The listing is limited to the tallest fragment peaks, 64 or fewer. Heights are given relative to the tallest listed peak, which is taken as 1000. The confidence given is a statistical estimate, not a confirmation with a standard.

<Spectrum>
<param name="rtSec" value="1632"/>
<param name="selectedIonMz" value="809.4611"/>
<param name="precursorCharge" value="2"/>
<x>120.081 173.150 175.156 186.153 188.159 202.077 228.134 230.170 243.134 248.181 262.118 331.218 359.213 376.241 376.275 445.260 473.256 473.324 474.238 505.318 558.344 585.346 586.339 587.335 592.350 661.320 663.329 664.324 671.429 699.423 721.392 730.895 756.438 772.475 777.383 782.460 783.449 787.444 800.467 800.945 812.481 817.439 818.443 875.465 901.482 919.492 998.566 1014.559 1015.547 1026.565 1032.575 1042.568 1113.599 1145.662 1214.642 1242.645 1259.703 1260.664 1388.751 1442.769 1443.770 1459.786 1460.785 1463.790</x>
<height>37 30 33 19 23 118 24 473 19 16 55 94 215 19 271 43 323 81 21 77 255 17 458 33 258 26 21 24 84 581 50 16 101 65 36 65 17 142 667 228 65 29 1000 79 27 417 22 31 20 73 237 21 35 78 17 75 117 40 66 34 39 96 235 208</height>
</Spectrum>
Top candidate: (tmt)-ENLLTPESEK(tmt)
How sure: more likely than not, 65%
Competing matches: (tmt)-ENILTPESEK(tmt) (less likely, 35%)
Interpreted peaks (best match):
818.443  y5
800.467  b5
699.423  b4
230.170  intact tag
586.339  b3
919.492  y6
473.256  b2
376.275  y1
592.350  y3
558.344  a3
1032.575  y7
800.945  precursor-NH3²⁺
359.213  b1
1259.703  y9
331.218  a1
671.429  a4
1145.662  y8
505.318  y2
1242.645  b9
1026.565  b7
782.460  b5-H2O
772.475  a5
721.392  y4
445.260  a2
1113.599  b8
1014.559  y7-H2O
901.482  y6-H2O
228.134  int NL
998.566  a7
1015.547  y7-NH3
783.449  b5-NH3
1214.642  a9

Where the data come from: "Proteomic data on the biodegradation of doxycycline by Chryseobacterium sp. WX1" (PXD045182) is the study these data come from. Organism: Chryseobacterium sp. P567. The sample: strain: WX1; material: cells; time: 24 h; medium: doxycycline degradation medium. Proteins were cut into peptides with trypsin. Mass spectrometer: Orbitrap Exploris 480. Fragmentation method: HCD.